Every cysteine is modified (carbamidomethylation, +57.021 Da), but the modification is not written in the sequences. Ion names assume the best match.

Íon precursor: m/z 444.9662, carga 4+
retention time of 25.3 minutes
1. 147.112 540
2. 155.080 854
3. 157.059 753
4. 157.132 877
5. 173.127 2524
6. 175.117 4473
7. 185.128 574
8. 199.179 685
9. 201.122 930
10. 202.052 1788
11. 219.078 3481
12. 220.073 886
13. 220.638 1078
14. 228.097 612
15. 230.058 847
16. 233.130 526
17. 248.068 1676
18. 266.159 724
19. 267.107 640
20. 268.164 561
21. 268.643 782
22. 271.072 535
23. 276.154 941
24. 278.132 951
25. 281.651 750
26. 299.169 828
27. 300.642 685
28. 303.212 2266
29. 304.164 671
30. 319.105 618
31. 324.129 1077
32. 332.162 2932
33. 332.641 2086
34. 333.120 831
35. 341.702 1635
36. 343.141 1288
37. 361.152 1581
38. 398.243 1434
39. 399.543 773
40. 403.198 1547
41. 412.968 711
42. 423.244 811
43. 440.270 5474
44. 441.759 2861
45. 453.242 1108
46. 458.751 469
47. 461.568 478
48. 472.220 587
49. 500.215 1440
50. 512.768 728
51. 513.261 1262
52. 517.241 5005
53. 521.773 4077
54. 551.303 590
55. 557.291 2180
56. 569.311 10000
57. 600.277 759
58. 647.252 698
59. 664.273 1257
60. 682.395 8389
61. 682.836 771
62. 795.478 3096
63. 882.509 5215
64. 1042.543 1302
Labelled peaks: [(175.12, "y1 +R"), (303.21, "y2 +K"), (440.27, "y3 +H"), (220.64, "y3++"), (569.31, "y4 +E"), (682.40, "y5 +I"), (341.70, "y5++"), (795.48, "y6 +L"), (398.24, "y6++"), (882.51, "y7 +S"), (441.76, "y7++"), (1042.54, "y8 +C"), (521.77, "y8++"), (557.29, "y9++ +A"), (219.08, "b2 +AM(+15.99)"), (332.16, "b3 +L"), (403.20, "b4 +A"), (517.24, "b5 +N"), (664.27, "b6 +M(+15.99)"), (423.24, "y3-NH3"), (551.30, "y4-H2O"), (276.15, "y4-H2O++"), (512.77, "y8-H2O++"), (513.26, "y8-NH3++"), (155.08, "b2-CH4SO"), (268.16, "b3-CH4SO"), (453.24, "b5-CH4SO"), (500.22, "b5-NH3"), (600.28, "b6-CH4SO"), (647.25, "b6-NH3"), (304.16, "a3"), (157.13, "internal-LA-CO"), (173.13, "internal-SL-CO"), (185.13, "internal-LA"), (201.12, "internal-SL"), (220.07, "internal-CS-CO"), (230.06, "internal-CS-H2O"), (248.07, "internal-CS"), (266.16, "internal-HK"), (267.11, "internal-EH"), (299.17, "internal-LAN"), (319.11, "internal-ACS"), (333.12, "internal-ANM(+15.99)"), (343.14, "internal-CSL-H2O"), (361.15, "internal-CSL")]
ID: AM(+15.99)LANM(+15.99)ACSLIEHKR
ID confidence: secure, 99%
Could also be: -
Chemical formula: C72H125N23O23S3
Theoretical neutral mass: 1775.8481 Da
Mass error: -7.0 ppm
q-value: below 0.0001

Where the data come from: The specimen is from Flavobacterium johnsoniae UW101. Sample details: strain: UW101; material: soluble fraction; extract: SDS-PAGE gel bands, trypsin digest. Peptides were generated by digestion with trypsin. What were the spectra measured on? Orbitrap Fusion Lumos.